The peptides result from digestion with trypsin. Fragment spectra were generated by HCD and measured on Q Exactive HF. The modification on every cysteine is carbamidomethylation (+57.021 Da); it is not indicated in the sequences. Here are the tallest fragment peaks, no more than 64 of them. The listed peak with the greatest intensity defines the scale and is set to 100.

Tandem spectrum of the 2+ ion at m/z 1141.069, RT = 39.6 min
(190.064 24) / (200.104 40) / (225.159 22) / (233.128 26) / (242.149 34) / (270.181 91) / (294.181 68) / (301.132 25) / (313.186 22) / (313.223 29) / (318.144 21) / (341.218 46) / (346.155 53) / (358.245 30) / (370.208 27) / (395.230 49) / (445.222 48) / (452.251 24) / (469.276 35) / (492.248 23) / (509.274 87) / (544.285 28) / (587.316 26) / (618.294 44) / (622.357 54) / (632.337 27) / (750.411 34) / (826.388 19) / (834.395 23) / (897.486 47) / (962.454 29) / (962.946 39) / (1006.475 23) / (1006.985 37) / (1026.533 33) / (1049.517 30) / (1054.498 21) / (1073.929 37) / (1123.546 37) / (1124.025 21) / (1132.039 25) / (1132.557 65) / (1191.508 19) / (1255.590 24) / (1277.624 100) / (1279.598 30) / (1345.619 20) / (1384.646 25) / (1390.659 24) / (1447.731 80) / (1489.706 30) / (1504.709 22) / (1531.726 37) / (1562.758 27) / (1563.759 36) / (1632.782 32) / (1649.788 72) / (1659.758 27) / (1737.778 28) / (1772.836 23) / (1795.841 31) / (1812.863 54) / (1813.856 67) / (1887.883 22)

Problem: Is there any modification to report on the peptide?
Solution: No.

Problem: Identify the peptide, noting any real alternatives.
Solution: VGLAQYSDGLHNEFQLNTFK
Confidence: 99%

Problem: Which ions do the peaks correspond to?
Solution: y2 at 294.18 | y3 at 395.23 | y4 at 509.27 | y5 at 622.36 | y6 at 750.41 | y7 at 897.49 | y8 at 1026.53 | y10 at 1277.62 | y12 at 1447.73 | y13 at 1562.76 | y14 at 1649.79 | y15 at 1812.86 | y17 2+ at 1006.48 | b3 at 270.18 | b4 at 341.22 | b5 at 469.28 | b6 at 632.34 | b8 at 834.40 | b12 at 1255.59 | b13 at 1384.65 | b14 at 1531.73 | b15 at 1659.76 | b16 at 1772.84 | y4-NH3 at 492.25 | y14-NH3 at 1632.78 | y15-NH3 at 1795.84 | y16-NH3 2+ at 962.45 | y18-NH3 2+ at 1054.50 | b5-NH3 at 452.25 | b11-H2O at 1123.55 | a4 at 313.22 | precursor-H2O 2+ at 1132.04 | precursor-NH3 2+ at 1132.56 | int. AQ at 200.10 | int. QL at 242.15 | int. LAQ at 313.19 | int. GLAQ at 370.21 | y17 2+ isotope at 1006.99 | y13 isotope at 1563.76 | y15 isotope at 1813.86